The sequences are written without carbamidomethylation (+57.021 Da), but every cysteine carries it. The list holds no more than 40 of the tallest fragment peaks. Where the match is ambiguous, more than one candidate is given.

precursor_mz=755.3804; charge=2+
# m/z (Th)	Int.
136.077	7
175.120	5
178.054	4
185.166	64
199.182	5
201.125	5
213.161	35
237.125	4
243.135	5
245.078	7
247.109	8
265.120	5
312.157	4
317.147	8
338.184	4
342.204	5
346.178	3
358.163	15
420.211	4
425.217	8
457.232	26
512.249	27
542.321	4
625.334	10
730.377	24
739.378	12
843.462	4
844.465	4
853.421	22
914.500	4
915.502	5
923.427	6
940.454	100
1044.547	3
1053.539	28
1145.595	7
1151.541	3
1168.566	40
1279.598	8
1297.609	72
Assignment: VIEDISNNISSYR
ID confidence: 0.99
Could also be: -
PTMs: none; Chemical formula: C64H104N18O24; Error: -0.6 ppm; Share of listed intensity explained: 84%; Bonds covered: 11 of 12; Organism: Kuenenia stuttgartiensis
Fragment assignments: 136.077 = imm. Y; 175.120 = y1; 185.166 = a2; 201.125 = int. IS; 213.161 = b2; 243.135 = int. IE; 245.078 = int. ED; 338.184 = y2; 342.204 = b3; 358.163 = int. IED; 425.217 = y3; 457.232 = b4; 512.249 = y4; 625.334 = y5; 739.378 = y6; 853.421 = y7; 923.427 = y8-NH3; 940.454 = y8; 1053.539 = y9; 1151.541 = y10-NH3; 1168.566 = y10; 1279.598 = y11-H2O; 1297.609 = y11

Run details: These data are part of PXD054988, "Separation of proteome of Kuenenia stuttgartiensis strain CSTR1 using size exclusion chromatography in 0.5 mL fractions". This one is from Candidatus Kuenenia stuttgartensis. Experimental condition: run type: fraction series; strain: CSTR1; material: cell extract; extract: size exclusion fraction F3 (0.5 mL); fraction: F3. Protease for the digest: trypsin. Spectra from Orbitrap Fusion, fragmentation method HCD.